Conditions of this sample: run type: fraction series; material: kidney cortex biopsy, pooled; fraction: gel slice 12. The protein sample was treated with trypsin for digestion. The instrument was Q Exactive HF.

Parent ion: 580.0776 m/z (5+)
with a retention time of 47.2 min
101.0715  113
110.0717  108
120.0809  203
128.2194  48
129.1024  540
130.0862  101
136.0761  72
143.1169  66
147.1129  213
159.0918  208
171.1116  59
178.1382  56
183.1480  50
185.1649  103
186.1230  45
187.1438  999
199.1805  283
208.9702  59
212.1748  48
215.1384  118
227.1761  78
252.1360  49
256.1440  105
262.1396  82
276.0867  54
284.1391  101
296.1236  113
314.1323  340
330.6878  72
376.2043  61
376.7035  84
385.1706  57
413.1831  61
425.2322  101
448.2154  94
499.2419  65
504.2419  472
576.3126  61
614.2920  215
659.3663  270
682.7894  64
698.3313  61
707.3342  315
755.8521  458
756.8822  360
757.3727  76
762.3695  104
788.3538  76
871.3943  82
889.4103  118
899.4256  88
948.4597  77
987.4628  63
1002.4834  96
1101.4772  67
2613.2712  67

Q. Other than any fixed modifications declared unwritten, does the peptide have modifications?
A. No modification to report.

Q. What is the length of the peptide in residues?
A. Length: 25 residues.

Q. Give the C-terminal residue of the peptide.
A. K, that is, lysine.

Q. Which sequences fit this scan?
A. TIDNMGKEIPTDAPWEAQHADKWDK
ID confidence: confident
Other candidates: none close

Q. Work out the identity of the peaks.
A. Q immonium at 101.0715, H immonium at 110.0717, y1-18 at 129.1024, y1-17 at 130.0862, y1 at 147.1129, W immonium at 159.0918, internal-GK at 186.1230, a2 at 187.1438, b2 at 215.1384, internal-PW-28 at 256.1440, y2 at 262.1396, internal-PW at 284.1391, internal-PTD-18 at 296.1236, internal-PTD at 314.1323, internal-PTDA at 385.1706, internal-PWE at 413.1831, y3 at 448.2154, y12^3 at 504.2419, y4 at 576.3126, y10^2 at 614.2920, y11-18^2 at 698.3313, y11^2 at 707.3342, y12^2 at 755.8521, y6 at 762.3695, b8-18 at 871.3943, b8 at 889.4103, y7 at 899.4256, b9 at 1002.4834

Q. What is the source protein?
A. Amine oxidase [flavin-containing] A (MAOA, P21397), residues 130 to 154.

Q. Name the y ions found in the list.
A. y1, y2, y3, y4, y6, y7, y10, y11 and y12.

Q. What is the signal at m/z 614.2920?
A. m/z 614.2920: y10^2, the last 10 residues (EAQHADKWDK), charge 2+.

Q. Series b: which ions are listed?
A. b2, b8 and b9.